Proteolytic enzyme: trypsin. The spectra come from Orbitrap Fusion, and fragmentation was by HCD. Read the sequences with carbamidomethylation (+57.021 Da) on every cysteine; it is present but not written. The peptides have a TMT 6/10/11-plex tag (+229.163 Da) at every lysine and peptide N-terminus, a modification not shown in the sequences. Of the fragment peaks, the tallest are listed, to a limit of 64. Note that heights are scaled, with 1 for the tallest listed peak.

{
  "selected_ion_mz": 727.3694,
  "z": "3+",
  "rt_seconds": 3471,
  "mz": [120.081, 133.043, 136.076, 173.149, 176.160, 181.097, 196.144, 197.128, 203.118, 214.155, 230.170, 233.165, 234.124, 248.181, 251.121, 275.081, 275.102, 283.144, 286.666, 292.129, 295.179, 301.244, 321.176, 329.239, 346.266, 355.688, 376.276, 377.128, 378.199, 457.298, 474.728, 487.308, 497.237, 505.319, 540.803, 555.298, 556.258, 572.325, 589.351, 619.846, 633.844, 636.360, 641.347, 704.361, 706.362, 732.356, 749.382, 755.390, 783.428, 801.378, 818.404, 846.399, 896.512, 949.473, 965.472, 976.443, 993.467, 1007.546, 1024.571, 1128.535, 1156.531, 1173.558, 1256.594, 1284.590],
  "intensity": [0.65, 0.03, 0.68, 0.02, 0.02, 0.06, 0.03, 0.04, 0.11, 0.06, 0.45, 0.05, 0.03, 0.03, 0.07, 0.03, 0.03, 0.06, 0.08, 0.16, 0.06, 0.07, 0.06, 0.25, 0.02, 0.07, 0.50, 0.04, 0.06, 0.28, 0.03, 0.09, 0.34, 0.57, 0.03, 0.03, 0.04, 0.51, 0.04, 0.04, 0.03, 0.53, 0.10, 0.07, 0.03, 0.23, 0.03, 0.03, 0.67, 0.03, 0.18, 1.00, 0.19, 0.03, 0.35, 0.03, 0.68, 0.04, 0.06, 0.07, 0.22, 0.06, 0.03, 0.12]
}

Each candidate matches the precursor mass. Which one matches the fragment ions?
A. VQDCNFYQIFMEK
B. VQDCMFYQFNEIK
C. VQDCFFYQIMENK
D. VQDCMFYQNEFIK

Which one? A, VQDCNFYQIFMEK. Tally of matched b and y ions: 14 for A, 5 for B, 5 for C and 5 for D.

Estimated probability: 99%
What each peak is: 376.28 -> y1, 505.32 -> y2, 636.36 -> y3, 783.43 -> y4, 896.51 -> y5, 1024.57 -> y6, 329.24 -> b1, 457.30 -> b2, 572.33 -> b3, 732.36 -> b4, 846.40 -> b5, 993.47 -> b6, 1156.53 -> b7, 1284.59 -> b8, 487.31 -> y2-18, 1007.55 -> y6-17, 555.30 -> b3-17, 976.44 -> b6-17, 301.24 -> a1, 704.36 -> a4, 818.40 -> a5, 965.47 -> a6, 1128.54 -> a7, 1256.59 -> a8, 275.08 -> internal CN, 292.13 -> internal YQ, 120.08 -> imm. F, 133.04 -> imm. C(cam), 136.08 -> imm. Y, 230.17 -> intact tag